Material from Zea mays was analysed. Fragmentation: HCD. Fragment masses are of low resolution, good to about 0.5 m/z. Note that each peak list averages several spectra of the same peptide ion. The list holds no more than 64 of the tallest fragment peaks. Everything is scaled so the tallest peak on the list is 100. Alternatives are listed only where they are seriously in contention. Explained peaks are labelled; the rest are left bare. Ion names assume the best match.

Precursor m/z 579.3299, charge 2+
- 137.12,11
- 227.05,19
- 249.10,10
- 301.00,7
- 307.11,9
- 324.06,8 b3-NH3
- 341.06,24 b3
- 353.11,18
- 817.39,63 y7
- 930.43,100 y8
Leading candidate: NILEVATELR (prob. 0.60)